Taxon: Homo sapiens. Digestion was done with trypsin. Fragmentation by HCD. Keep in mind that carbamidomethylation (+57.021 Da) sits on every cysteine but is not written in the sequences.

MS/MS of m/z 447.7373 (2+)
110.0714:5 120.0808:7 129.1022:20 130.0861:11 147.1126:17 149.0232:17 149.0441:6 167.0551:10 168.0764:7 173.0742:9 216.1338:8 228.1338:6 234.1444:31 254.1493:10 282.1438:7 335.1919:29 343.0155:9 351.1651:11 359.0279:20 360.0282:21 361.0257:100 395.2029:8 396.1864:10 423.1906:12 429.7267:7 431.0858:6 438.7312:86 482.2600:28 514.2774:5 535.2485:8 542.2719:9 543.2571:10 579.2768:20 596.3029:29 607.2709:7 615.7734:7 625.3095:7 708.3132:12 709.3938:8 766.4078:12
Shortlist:
1) QGLNFTSK 0.99
Modifications: none
Calculated monoisotopic mass: 893.4607 Da
Error: -0.7 ppm
Explained intensity: 55%
Species: Homo sapiens
Measured neutral mass: 893.460 Da
Order not shown by the fragments: G2-L3
Matched peaks: 120.0808 = immonium F; 129.1022 = y1-H2O; 130.0861 = y1-NH3; 147.1126 = y1; 168.0764 = b2-H2O; 216.1338 = y2-H2O; 228.1338 = internal LN; 234.1444 = y2; 282.1438 = b3-NH3; 335.1919 = y3; 395.2029 = b4-H2O; 396.1864 = b4-NH3; 438.7312 = parent-H2O 2+; 482.2600 = y4; 542.2719 = b5-H2O; 543.2571 = b5-NH3; 579.2768 = y5-NH3; 596.3029 = y5; 766.4078 = y7